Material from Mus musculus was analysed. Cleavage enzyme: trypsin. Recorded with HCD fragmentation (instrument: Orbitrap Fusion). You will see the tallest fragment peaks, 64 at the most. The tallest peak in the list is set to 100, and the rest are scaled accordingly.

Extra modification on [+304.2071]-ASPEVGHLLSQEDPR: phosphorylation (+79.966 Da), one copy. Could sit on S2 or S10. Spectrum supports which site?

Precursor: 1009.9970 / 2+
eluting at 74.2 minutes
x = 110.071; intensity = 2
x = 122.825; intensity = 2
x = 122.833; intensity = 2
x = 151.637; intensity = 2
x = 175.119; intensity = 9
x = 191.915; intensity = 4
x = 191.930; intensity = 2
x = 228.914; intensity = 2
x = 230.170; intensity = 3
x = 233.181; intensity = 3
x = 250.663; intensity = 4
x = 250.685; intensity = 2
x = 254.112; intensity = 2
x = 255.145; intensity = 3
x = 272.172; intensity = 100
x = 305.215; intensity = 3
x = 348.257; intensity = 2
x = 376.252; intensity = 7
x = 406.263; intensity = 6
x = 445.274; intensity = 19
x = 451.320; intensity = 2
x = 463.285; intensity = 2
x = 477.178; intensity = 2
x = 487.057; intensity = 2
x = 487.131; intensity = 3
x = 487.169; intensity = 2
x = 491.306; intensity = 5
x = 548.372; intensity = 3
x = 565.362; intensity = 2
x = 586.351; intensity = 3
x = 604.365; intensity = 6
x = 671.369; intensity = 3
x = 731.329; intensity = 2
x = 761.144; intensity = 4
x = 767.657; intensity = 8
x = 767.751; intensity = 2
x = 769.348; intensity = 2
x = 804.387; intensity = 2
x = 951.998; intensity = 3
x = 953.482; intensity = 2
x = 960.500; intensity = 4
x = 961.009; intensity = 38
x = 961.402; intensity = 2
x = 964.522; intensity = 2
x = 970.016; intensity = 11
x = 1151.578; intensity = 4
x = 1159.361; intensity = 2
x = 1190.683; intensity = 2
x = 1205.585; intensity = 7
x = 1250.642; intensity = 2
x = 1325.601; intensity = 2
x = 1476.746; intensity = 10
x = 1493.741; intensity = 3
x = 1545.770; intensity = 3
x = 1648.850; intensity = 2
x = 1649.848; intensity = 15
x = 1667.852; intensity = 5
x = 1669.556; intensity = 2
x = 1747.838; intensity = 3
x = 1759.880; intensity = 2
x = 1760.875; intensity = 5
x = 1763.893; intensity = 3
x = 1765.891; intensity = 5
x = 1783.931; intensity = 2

Supporting ion data: y10+ at 1151.578, y11+ at 1250.642 and y13+ at 1476.746. Fit: S2, not S10. Site = S2; peptide = [+304.2071]-AS[+79.9663]PEVGHLLSQEDPR.

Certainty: 0.99
Annotation: 272.172 -> y2+; 961.009 -> precursor-H3PO4++; 445.274 -> b2-H3PO4+; 1649.848 -> b13-H3PO4+; 1476.746 -> y13+; 175.119 -> y1+; 376.252 -> b1+; 1151.578 -> y10+; 255.145 -> y2-NH3+; 305.215 -> cleaved tag; 1545.770 -> y14-H3PO4+; 671.369 -> b4-H3PO4+; 1747.838 -> b13+; 348.257 -> a1+; 1250.642 -> y11+; 769.348 -> b4+; 731.329 -> y6+; 1190.683 -> b9-H3PO4+; 964.522 -> b7-H3PO4+; 110.071 -> imm(H)